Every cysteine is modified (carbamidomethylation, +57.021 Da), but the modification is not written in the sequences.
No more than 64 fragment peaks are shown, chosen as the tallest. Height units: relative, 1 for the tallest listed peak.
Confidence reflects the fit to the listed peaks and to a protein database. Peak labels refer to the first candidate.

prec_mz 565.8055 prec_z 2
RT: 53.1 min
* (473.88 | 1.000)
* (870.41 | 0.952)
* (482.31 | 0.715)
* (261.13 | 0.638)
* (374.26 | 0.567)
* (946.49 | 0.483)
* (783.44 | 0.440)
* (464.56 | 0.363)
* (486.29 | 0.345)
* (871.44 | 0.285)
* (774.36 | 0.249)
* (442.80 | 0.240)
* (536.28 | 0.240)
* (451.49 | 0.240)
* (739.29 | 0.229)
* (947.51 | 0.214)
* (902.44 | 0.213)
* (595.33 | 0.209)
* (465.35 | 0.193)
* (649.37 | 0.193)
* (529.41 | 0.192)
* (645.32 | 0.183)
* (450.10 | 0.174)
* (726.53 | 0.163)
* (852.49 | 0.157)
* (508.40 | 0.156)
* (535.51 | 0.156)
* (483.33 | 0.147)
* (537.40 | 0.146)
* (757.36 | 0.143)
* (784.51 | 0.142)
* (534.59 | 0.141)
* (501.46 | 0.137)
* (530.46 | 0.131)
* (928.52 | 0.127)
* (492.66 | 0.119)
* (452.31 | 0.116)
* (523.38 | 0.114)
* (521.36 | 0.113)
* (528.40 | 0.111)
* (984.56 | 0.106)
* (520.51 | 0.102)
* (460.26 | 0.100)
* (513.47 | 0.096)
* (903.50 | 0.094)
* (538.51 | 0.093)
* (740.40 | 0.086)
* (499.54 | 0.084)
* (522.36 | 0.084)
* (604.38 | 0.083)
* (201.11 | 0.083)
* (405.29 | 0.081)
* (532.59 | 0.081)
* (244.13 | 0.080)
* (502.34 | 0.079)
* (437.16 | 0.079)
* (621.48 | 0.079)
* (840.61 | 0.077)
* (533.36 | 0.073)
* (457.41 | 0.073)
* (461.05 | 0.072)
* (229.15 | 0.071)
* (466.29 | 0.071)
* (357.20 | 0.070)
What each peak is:
- y8^2, 473.88
- y4, 482.31
- y8, 946.49
- y7, 783.44
- b5, 536.28
- y8 M+1, 947.51
- y5, 595.33
- b6, 649.37
- y6, 726.53
- y4 M+1, 483.33
- y7 M+1, 784.51
- y8-H2O, 928.52
- b9, 984.56
- b4, 405.29
- a6, 621.48
Proposed sequence: AIYGMIPHTK
Confidence: almost certain, 99%
Mods: none
Formula: C52H83N13O13S
Monoisotopic mass: 1129.5954 Da
Backbone bonds with an ion: 6 of 9
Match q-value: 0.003
Species: Mesomycoplasma hyopneumoniae
Measured neutral mass: 1129.596 Da
Residues the ladder does not order: A1-I2, P7-T9

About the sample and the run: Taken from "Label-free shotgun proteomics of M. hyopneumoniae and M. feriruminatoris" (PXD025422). The study's record names Mesomycoplasma hyopneumoniae 232 and Mycoplasma feriruminatoris. Proteins were digested with trypsin. How were the spectra acquired? On LTQ Orbitrap Velos, using CID. Low-resolution MS/MS; allow 0.5 m/z on fragment masses.